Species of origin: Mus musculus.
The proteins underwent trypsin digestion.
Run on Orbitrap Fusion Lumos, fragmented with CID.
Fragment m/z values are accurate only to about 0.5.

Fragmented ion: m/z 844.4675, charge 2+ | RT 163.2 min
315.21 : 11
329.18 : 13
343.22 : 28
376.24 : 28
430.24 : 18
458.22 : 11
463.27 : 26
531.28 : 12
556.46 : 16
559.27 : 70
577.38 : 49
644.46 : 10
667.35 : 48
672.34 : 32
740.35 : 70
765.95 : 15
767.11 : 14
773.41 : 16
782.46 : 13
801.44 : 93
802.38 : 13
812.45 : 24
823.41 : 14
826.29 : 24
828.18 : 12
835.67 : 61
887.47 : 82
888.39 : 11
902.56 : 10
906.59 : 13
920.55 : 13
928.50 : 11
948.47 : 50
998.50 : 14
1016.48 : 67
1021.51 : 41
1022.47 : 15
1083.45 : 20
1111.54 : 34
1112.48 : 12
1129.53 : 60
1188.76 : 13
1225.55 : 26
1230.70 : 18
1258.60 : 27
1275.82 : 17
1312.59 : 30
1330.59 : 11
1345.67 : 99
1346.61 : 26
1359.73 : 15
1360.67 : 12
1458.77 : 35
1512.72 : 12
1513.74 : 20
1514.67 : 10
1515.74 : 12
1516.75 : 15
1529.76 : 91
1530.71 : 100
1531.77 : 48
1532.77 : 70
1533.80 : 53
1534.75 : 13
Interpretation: (tmt)-LSELEFYNSK(tmt)
Confidence in the match: confident
Modifications: a TMT 6/10/11-plex tag on the N-terminus and a TMT 6/10/11-plex tag on K10
Matched intensity: 55%
From protein: Periplakin (Ppl, Q9R269)
Neutral mass: 1686.920 Da
Stretches of unproven order: none
Matched peaks: 315.21 (a1), 343.22 (b1), 376.24 (y1), 430.24 (b2), 463.27 (y2), 531.28 (a3), 559.27 (b3), 577.38 (y3), 644.46 (a4), 672.34 (b4), 740.35 (y4), 773.41 (a5), 801.44 (b5), 802.38 (b5 13C), 835.67 (prec-H2O^2), 887.47 (y5), 888.39 (y5 13C), 948.47 (b6), 998.50 (y6-H2O), 1016.48 (y6), 1111.54 (b7), 1112.48 (b7 13C), 1129.53 (y7), 1225.55 (b8), 1258.60 (y8), 1312.59 (b9), 1345.67 (y9), 1346.61 (y9 13C)